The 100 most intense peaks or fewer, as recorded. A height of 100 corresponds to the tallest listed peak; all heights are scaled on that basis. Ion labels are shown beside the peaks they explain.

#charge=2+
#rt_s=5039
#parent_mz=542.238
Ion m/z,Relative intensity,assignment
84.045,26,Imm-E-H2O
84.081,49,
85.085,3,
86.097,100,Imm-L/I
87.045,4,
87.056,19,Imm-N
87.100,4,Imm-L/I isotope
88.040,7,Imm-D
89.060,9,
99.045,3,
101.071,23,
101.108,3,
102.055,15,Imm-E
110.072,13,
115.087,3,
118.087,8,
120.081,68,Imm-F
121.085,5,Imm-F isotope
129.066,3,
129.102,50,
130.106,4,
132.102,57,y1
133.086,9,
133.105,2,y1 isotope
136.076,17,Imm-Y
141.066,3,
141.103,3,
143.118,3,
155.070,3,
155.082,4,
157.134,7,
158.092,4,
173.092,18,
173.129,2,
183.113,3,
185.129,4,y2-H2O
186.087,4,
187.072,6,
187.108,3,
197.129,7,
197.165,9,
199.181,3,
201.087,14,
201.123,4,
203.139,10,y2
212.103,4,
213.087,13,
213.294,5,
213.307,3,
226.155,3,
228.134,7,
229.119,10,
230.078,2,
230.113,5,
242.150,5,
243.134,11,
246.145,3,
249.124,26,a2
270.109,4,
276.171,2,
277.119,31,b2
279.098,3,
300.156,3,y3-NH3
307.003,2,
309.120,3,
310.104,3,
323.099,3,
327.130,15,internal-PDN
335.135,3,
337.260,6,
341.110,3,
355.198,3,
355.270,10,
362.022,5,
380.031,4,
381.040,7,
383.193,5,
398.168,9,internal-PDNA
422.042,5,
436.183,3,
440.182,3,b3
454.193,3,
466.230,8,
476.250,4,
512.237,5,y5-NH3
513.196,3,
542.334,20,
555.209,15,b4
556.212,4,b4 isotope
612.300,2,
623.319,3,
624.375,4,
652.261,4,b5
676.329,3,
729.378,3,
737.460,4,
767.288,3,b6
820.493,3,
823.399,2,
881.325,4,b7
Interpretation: FEYDPDNAL
Confidence: 99%
Not ruled out: -
Theoretical neutral mass: 1082.4557 Da; Explained intensity: 48%; From protein: DNA-directed RNA polymerase II subunit RPB3 (POLR2C, P19387); Location: 184-192; Species: Homo sapiens; Residues whose order the peaks leave open: F1-E2

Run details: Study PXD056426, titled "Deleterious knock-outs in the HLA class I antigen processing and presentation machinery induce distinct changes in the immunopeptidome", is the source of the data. The sample material stems from Homo sapiens. The sample: strain: HAP1; material: cultured cells; extract: HLA class I immunopeptides (W6/32 immunoprecipitation). The analysis was done without digesting the sample with a protease. Mass spectrometer: Q Exactive HF. Fragmentation method: HCD.